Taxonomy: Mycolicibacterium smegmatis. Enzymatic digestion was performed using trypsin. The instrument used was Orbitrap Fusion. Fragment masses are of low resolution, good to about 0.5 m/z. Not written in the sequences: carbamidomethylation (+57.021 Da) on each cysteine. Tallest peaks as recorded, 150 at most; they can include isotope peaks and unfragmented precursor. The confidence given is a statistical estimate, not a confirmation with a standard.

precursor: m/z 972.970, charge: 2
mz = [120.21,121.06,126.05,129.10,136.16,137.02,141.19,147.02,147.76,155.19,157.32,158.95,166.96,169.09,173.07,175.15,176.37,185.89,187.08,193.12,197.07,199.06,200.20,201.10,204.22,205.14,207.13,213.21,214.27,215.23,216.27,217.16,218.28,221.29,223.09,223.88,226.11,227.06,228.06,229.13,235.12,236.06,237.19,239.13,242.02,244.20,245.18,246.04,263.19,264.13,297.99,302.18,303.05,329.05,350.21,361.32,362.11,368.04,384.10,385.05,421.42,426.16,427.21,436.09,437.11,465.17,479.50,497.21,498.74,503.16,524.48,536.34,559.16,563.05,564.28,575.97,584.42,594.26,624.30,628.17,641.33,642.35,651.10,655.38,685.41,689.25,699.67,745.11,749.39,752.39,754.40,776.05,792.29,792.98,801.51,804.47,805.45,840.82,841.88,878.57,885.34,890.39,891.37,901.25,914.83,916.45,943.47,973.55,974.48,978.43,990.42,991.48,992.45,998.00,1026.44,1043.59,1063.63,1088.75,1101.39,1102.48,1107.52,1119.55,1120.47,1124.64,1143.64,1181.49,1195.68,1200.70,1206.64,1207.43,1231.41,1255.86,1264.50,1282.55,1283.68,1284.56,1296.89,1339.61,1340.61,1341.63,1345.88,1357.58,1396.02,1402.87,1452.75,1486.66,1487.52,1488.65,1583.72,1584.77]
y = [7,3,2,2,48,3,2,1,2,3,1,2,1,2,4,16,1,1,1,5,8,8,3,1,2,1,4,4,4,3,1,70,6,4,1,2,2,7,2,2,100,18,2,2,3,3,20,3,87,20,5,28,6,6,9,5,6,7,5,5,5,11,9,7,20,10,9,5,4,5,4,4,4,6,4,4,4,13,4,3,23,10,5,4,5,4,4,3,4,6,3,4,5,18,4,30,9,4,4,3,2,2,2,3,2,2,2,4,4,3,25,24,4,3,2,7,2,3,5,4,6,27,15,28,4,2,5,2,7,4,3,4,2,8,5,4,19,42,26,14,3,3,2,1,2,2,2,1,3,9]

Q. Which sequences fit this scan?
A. VYVPFGYEWYGYFVR (prob. 99%)

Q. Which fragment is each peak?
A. 120.21 imm(F) | 136.16 imm(Y) | 175.15 y1 | 235.12 a2 | 245.18 b2-H2O | 263.19 b2 | 421.42 y3 | 584.42 y4 | 624.30 y5-NH3 | 641.33 y5 | 642.35 y5 13C | 804.47 y6 | 805.45 y6 13C | 990.42 y7 | 1119.55 y8 | 1120.47 y8 13C | 1282.55 y9 | 1283.68 y9 13C | 1339.61 y10 | 1340.61 y10 13C | 1486.66 y11 | 1487.52 y11 13C | 1583.72 y12